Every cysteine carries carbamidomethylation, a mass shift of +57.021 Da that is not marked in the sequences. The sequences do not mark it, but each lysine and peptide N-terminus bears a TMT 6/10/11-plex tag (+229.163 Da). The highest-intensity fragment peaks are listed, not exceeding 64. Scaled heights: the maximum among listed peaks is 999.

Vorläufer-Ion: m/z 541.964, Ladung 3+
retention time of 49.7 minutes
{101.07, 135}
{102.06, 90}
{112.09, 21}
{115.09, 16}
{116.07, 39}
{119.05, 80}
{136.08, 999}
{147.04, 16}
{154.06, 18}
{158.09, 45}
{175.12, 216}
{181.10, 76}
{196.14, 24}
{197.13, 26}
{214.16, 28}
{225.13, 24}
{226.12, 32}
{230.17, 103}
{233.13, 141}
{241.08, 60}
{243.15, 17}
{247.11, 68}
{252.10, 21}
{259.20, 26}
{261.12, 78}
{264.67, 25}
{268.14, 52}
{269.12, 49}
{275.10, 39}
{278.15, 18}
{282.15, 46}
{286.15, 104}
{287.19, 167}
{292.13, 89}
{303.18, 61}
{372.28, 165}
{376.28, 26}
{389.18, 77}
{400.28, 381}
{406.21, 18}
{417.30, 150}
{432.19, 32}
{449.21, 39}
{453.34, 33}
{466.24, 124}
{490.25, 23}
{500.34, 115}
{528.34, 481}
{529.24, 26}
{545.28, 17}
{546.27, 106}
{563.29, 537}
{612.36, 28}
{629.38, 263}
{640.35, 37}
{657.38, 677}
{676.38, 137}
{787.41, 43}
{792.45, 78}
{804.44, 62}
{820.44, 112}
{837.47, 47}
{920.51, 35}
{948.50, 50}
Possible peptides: {"GLQEYQLPYQR": "99%"}
Modified residues: only the fixed ones
Chemical formula: C71[13C]4H115N18[15N]O21
Calculated monoisotopic mass: 1622.8619 Da
Bonds covered: 10 of 10
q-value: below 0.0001
Neutral mass: 1622.870 Da
Order taken from the database: none
Labelled peaks: 136.08 (Y immonium), 657.38 (b4), 563.29 (y4), 528.34 (b3), 400.28 (b2), 629.38 (a4), 175.12 (y1), 287.19 (b1), 372.28 (a2), 233.13 (int(PY-CO)), 676.38 (y5), 101.07 (Q immonium), 466.24 (y3), 500.34 (a3), 820.44 (b5), 546.27 (y4-NH3), 286.15 (y2-NH3), 230.17 (whole tag), 102.06 (E immonium), 292.13 (int(YQ)), 261.12 (int(PY)), 792.45 (a5), 389.18 (int(PYQ)), 804.44 (y6), 303.18 (y2), 948.50 (b6), 282.15 (y4^2+), 158.09 (y1-NH3), 787.41 (y6-NH3), 449.21 (y3-NH3), 640.35 (b4-NH3), 920.51 (a6), 259.20 (a1), 112.09 (R-NH3 immonium), 545.28 (y4-H2O)

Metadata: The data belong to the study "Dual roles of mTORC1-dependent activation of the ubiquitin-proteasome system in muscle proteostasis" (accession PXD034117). The sample was sourced from Mus musculus. The peptides come from proteins digested with trypsin. Mass spectrometer used: Q Exactive HF.